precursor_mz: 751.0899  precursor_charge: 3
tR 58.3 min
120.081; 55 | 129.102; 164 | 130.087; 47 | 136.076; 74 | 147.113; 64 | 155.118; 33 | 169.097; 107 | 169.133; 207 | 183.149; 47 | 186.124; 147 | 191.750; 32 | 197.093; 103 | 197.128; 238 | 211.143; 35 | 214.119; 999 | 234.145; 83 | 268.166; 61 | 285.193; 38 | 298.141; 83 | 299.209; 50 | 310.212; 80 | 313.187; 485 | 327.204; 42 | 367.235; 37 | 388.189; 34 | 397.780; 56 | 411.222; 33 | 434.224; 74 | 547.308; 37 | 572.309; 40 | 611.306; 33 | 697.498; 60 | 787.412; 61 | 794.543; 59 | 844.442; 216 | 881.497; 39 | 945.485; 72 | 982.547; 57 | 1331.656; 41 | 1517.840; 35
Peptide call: VNVIPVIGKADSLTPAELAESK
Estimated probability: 90%
Competing matches: none
Mods: none | Molecular formula: C100H171N25O33 | Calculated mass: 2250.2471 Da | Mass error: +0.3 ppm
Assigned peaks: 129.102 (y(1)-H2O) | 130.087 (y(1)-NH3) | 147.113 (y(1)) | 169.097 (PA internal) | 169.133 (PV-CO internal) | 183.149 (IP-CO internal) | 186.124 (a(2)) | 197.093 (b(2)-NH3) | 197.128 (PV internal) | 211.143 (IP internal) | 214.119 (b(2)) | 234.145 (y(2)) | 285.193 (a(3)) | 298.141 (PAE internal) | 299.209 (IGK internal) | 310.212 (VIP internal) | 313.187 (b(3)) | 327.204 (NVI internal) | 367.235 (PVIG internal) | 411.222 (PAEL internal) | 434.224 (y(4)) | 547.308 (y(5)) | 611.306 (PAELAE internal) | 844.442 (y(8)) | 945.485 (y(9)) | 1331.656 (y(13))

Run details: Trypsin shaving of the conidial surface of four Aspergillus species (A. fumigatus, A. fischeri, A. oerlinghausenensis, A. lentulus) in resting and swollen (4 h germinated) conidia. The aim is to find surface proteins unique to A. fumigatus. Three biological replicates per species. Protease used: trypsin. The mass spectrometer used for acquisition was Q Exactive HF.